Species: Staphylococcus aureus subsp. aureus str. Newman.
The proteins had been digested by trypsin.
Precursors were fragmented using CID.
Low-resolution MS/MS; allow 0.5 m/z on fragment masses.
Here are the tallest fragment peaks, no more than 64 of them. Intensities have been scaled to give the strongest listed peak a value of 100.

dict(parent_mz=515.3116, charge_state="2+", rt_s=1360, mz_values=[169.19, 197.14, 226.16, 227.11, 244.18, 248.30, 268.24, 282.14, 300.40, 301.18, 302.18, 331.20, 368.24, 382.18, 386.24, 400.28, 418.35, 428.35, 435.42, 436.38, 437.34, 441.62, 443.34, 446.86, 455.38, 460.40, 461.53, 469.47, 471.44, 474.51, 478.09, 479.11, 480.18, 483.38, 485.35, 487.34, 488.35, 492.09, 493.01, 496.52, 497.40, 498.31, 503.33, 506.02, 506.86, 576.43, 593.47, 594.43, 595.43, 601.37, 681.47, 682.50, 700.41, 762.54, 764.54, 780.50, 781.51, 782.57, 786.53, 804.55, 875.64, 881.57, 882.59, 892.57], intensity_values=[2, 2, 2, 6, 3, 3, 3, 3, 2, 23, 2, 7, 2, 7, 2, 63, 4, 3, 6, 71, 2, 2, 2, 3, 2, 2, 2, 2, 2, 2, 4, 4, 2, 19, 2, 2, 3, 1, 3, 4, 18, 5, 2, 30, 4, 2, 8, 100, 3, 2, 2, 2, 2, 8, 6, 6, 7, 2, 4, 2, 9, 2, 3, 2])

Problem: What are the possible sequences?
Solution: R(+10)LAQDPALK(+8), probability 0.85

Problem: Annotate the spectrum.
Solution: 594.43 (b5+), 436.38 (y4+), 875.64 (b8+), 762.54 (b7+), 418.35 (y4-H2O+), 268.24 (y2+), 595.43 (b5+ isotope), 437.34 (y4+ isotope)